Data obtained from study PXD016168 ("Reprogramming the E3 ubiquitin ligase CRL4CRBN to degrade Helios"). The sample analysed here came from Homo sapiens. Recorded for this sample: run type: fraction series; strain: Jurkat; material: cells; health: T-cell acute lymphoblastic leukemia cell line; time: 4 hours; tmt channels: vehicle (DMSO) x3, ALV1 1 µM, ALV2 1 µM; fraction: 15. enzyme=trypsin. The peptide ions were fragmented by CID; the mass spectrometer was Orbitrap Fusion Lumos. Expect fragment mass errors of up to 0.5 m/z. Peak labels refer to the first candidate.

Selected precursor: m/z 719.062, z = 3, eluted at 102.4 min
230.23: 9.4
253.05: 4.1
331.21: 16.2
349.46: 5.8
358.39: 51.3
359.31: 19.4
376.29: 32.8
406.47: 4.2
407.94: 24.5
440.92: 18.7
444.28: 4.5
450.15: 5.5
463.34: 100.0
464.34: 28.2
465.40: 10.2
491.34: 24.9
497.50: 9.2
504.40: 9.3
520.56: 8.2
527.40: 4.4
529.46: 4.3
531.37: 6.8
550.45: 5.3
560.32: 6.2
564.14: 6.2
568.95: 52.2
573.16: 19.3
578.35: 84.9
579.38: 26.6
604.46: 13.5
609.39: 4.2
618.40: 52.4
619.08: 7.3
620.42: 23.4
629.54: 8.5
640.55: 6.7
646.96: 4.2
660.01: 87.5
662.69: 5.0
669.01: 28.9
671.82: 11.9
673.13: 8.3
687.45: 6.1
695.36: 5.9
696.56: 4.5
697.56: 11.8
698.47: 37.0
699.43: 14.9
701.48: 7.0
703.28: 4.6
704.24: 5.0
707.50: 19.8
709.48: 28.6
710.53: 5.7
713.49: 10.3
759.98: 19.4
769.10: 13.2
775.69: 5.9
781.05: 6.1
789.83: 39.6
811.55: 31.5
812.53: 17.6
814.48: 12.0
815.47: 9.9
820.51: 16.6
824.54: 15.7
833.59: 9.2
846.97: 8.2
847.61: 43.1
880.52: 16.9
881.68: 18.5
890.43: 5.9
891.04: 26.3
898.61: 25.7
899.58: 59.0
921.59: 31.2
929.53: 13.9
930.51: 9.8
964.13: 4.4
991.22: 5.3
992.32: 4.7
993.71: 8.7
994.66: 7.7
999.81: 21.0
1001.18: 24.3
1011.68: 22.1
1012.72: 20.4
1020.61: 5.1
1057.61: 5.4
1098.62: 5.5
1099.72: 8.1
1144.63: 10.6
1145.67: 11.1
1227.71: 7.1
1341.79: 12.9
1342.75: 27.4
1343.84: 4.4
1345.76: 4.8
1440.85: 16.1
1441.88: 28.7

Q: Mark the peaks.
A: 331.21 a(1), 358.39 y(1)-H2O or y(4)++, 376.29 y(1), 407.94 y(5)++, 463.34 y(2), 464.34 y(2) 13C, 497.50 b(7)-H2O++, 529.46 y(7)++, 560.32 y(3)-H2O, 573.16 y(8)++, 578.35 y(3), 579.38 y(3) 13C, 629.54 y(9)++, 671.82 b(10)++, 673.13 y(10)++, 698.47 b(4), 699.43 b(4) 13C, 789.83 b(12)++, 811.55 b(5), 812.53 b(5) 13C, 814.48 y(5), 846.97 b(13)++, 880.52 b(6)-H2O, 881.68 b(14)-H2O++, 898.61 b(6), 929.53 y(6), 930.51 y(6) 13C, 1011.68 b(7), 1057.61 y(7), 1098.62 b(8), 1144.63 y(8), 1341.79 b(10), 1440.85 b(11)

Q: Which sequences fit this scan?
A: (+229.16)-EPLEISISQDVHDSK(+229.16)
P(correct): 99%

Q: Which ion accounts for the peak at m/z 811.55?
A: At m/z 811.55 the ion is b(5), which denotes the first 5 residues (EPLEI), charge 1+.

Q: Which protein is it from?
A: Intermembrane lipid transfer protein VPS13C (VPS13C, Q709C8), residues 1393 to 1407.

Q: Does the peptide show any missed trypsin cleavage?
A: Missed cleavages: none.

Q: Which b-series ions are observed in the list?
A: b4, b5, b6, b7, b8, b10, b11, b12 and b13.